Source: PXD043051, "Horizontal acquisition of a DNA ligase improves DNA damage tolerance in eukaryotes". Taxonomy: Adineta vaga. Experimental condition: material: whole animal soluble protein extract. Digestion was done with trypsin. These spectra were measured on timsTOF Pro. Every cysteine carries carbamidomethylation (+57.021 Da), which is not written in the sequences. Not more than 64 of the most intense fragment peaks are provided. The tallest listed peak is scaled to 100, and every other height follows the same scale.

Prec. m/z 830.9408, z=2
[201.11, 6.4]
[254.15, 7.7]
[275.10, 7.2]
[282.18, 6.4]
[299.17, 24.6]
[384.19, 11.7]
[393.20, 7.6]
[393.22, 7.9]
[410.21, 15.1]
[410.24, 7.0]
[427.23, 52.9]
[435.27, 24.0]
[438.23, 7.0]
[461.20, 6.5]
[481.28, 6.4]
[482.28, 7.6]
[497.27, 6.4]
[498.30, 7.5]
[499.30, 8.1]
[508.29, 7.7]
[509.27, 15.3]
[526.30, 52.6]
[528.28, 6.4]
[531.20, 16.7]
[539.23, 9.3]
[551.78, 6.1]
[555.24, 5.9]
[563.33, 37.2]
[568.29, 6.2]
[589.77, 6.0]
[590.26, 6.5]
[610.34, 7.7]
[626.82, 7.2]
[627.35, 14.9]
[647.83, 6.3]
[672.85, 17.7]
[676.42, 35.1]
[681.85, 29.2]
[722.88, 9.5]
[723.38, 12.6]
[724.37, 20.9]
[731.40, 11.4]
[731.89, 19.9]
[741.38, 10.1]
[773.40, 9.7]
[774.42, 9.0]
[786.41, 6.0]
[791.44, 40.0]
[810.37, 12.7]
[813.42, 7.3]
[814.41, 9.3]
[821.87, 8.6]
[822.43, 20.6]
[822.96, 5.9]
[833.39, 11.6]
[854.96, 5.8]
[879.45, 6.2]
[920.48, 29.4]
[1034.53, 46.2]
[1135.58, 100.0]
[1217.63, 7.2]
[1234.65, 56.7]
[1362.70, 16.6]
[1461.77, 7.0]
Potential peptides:
- AQVQVTNEDLQFIR - confident, 99%
PTMs: none
Calculated monoisotopic mass: 1659.8580 Da
Neutral mass: 1659.867 Da
Assignments: {"435.27": "y3", "563.33": "y4", "676.42": "y5", "791.44": "y6", "920.48": "y7", "1034.53": "y8", "1135.58": "y9", "568.29": "y9++", "1234.65": "y10", "1362.70": "y11", "681.85": "y11++", "1461.77": "y12", "731.40": "y12++", "299.17": "b3", "427.23": "b4", "526.30": "b5", "627.35": "b6", "741.38": "b7", "774.42": "y6-NH3", "672.85": "y11-H2O++", "722.88": "y12-NH3++", "786.41": "y13-H2O++", "410.21": "b4-NH3", "508.29": "b5-H2O", "509.27": "b5-NH3", "723.38": "b7-H2O", "724.37": "b7-NH3", "498.30": "a5", "822.43": "precursor-NH3++"}